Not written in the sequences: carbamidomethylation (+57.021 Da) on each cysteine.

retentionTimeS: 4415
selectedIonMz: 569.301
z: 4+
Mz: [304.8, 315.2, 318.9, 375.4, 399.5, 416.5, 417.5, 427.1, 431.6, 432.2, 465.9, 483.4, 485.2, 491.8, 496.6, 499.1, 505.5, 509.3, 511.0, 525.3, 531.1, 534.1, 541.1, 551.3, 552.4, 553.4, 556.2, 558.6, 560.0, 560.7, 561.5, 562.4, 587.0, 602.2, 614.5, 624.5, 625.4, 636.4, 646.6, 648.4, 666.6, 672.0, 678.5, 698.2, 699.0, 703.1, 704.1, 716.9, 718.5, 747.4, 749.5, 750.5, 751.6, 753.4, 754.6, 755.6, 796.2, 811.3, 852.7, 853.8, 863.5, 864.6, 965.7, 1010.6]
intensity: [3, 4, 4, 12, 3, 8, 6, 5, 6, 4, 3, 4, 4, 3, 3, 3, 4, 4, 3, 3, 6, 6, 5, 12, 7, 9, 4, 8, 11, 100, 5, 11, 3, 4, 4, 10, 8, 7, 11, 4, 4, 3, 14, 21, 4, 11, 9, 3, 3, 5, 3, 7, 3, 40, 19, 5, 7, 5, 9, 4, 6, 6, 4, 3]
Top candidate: QLCDHILFNPAIWIHTPAK [99%]
Modifications: only the fixed ones
Bonds covered: 9 of 18
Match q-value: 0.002
Protein: Neurobeachin (Nbea, Q9EPN1)
Location: 583-601
Protein's organism: Mus musculus
Measured neutral mass: 2273.175 Da
Residues the ladder does not order: Q1-L2, C3-L7, N9-A11, P17-K19
What each peak is: y3 at 315.2, y4 at 416.5, y5 at 553.4, b9-H2O(2+) at 562.4, y11(2+) at 624.5, b5-H2O at 636.4, b11-H2O(2+) at 646.6, y6 at 666.6, y17(3+) at 678.5, y12(2+) at 698.2, b12-H2O(2+) at 703.1, b6-H2O at 749.5, y7 at 852.7, y7 M+1 at 853.8, y8 at 965.7

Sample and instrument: Organism(s): Mus musculus. Sample details: run type: fraction series; material: brain; extract: whole proteome, in-gel tryptic digest; fraction: 1. Digestion enzyme: trypsin. MS instrument: LTQ Orbitrap | fragmentation: CID. Fragment masses are of low resolution, good to about 0.5 m/z.